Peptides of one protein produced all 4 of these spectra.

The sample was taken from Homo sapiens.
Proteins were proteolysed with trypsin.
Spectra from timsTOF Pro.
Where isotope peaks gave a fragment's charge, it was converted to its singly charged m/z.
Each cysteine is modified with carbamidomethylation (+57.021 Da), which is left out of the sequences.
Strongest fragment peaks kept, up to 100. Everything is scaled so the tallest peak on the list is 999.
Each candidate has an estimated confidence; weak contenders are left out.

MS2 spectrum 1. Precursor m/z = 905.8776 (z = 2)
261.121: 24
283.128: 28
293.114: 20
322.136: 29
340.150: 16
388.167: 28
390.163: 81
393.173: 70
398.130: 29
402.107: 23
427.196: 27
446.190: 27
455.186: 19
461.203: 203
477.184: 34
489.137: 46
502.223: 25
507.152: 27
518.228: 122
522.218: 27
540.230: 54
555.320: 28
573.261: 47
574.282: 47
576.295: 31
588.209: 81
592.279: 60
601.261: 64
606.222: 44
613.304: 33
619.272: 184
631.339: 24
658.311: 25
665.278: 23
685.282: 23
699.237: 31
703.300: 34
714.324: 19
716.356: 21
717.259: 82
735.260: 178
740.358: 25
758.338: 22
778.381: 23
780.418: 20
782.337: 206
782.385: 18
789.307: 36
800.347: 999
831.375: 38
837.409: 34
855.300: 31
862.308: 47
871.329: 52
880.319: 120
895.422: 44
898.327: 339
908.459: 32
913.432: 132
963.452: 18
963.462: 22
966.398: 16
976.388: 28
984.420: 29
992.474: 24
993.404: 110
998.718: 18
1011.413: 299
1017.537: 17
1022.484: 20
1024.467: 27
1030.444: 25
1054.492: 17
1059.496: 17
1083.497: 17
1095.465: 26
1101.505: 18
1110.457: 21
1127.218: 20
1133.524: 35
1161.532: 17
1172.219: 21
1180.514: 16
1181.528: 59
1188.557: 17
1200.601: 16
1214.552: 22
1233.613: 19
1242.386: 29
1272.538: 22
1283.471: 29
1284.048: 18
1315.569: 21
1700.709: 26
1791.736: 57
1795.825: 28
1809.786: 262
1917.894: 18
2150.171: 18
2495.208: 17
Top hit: DGSCSVEYIPYEAGTY
Confidence: very high
Identified fragments:
  283.128 y(2)
  293.114 EY internal
  322.136 y(3)-H2O
  340.150 y(3)
  390.163 PYE internal
  393.173 y(4)-H2O
  402.107 b(4)-H2O
  461.203 PYEA internal
  489.137 b(5)-H2O
  507.152 b(5)
  518.228 PYEAG internal
  522.218 y(5)-H2O
  540.230 y(5)
  588.209 b(6)-H2O
  606.222 b(6)
  619.272 PYEAGT internal
  685.282 y(6)-H2O
  703.300 y(6)
  717.259 b(7)-H2O
  735.260 b(7)
  782.337 y(7)-H2O
  800.347 y(7)
  880.319 b(8)-H2O
  895.422 y(8)-H2O
  898.327 b(8)
  913.432 y(8)
  993.404 b(9)-H2O
  1011.413 b(9)

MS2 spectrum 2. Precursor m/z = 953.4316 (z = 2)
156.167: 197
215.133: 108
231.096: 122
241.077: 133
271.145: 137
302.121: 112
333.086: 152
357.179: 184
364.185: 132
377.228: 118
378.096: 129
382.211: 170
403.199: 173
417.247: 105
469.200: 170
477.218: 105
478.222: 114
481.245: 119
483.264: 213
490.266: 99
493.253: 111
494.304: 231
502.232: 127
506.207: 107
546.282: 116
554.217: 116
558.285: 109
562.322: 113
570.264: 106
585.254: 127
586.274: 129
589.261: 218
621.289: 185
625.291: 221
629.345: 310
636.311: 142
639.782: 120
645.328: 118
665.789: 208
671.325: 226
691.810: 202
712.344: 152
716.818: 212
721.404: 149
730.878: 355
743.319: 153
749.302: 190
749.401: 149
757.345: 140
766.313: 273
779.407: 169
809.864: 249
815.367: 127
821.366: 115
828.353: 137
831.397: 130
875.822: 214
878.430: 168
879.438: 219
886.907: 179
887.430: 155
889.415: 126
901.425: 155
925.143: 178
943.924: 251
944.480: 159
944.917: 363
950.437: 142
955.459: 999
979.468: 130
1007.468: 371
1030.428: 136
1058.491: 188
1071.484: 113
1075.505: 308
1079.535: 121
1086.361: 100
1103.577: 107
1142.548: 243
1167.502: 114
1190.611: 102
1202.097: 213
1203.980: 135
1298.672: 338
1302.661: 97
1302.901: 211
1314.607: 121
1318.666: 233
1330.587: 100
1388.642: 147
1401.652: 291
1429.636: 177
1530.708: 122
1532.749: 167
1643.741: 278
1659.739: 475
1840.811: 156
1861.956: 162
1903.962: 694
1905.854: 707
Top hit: VHSPSGALEECYVTEID
Confidence: very high
Identified fragments:
  477.218 y(4)
  558.285 y(5)-H2O
  636.311 b(7)
  665.789 b(12)++
  749.401 b(8)
  821.366 b(15)-H2O++
  878.430 b(9)
  886.907 b(16)++
  944.917 parent-NH3++
  1007.468 b(10)
  1167.502 b(11)
  1330.587 b(12)
  1401.652 a(13)
  1429.636 b(13)
  1530.708 b(14)
  1659.739 b(15)
  1905.854 parent

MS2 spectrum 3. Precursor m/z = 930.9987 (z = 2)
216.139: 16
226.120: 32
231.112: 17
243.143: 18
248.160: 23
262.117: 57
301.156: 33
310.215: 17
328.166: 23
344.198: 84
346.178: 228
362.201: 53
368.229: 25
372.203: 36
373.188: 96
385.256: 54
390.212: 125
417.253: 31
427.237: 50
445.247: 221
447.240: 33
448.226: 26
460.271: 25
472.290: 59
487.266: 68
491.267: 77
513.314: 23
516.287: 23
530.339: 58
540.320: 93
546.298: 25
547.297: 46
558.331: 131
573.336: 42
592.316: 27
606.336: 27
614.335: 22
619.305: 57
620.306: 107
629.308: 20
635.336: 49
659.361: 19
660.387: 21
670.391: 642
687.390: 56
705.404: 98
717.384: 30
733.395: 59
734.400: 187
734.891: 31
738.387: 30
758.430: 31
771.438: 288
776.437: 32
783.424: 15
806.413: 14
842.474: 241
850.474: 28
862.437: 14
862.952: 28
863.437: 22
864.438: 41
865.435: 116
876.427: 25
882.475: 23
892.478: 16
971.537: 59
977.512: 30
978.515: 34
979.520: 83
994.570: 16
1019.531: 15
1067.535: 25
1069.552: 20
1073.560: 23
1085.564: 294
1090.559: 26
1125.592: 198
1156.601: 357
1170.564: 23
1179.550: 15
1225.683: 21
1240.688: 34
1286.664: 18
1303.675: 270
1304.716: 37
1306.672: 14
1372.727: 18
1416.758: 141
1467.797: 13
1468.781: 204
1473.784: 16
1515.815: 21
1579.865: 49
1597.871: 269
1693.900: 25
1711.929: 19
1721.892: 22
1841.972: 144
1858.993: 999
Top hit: TIMVLFADQATPTSPIR
Confidence: very high
Identified fragments:
  328.166 b(3)-H2O
  346.178 b(3)
  368.229 y(3)-NH3
  385.256 y(3)
  417.253 a(4)
  427.237 b(4)-H2O
  445.247 b(4)
  472.290 y(4)
  491.267 MVLF internal
  530.339 a(5)
  540.320 b(5)-H2O
  558.331 b(5)
  573.336 y(5)
  670.391 y(6)
  687.390 b(6)-H2O
  705.404 b(6)
  758.430 b(7)-H2O
  771.438 y(7)
  776.437 b(7)
  842.474 y(8)
  1019.531 b(9)
  1067.535 y(10)-H2O
  1085.564 y(10)
  1090.559 b(10)
  1156.601 y(11)
  1303.675 y(12)
  1416.758 y(13)
  1515.815 y(14)

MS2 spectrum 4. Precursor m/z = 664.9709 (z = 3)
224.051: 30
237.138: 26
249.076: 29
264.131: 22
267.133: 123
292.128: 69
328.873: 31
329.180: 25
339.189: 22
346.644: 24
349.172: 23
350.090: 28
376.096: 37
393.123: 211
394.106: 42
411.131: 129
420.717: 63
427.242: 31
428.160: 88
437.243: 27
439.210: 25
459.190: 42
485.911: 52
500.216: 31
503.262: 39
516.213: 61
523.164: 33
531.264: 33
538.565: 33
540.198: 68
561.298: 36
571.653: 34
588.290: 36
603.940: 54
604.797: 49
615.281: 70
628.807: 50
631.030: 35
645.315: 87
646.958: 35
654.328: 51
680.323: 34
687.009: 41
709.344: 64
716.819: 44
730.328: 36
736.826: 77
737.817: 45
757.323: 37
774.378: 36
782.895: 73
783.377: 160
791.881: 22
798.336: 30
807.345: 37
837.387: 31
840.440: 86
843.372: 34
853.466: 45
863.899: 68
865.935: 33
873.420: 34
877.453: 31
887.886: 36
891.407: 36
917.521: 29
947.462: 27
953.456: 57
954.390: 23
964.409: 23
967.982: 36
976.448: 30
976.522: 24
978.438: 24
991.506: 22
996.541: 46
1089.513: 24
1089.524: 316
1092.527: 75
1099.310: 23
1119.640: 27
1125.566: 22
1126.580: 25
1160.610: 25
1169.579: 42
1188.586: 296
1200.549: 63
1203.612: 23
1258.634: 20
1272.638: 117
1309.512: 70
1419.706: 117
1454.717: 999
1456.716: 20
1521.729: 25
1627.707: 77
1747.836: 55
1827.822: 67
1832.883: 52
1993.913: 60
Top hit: CSYQPTMEGVHTVHVTF
Confidence: very high
Identified fragments:
  267.133 y(2)
  393.123 b(3)-H2O
  411.131 b(3)
  420.717 y(7)++
  459.190 PTME internal
  503.262 y(4)
  516.213 PTMEG internal
  615.281 PTMEGV internal
  628.807 y(11)++
  736.826 b(13)-H2O++
  782.895 y(14)-H2O++
  783.377 y(14)-NH3++
  791.881 y(14)++
  840.440 y(7)
  863.899 b(15)++
  873.420 y(15)++
  996.541 y(9)
  1125.566 y(10)
  1454.717 y(13)
  1627.707 b(14)
  1827.822 b(16)
  1832.883 y(16)

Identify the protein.
Filamin-A (FLNA, P21333).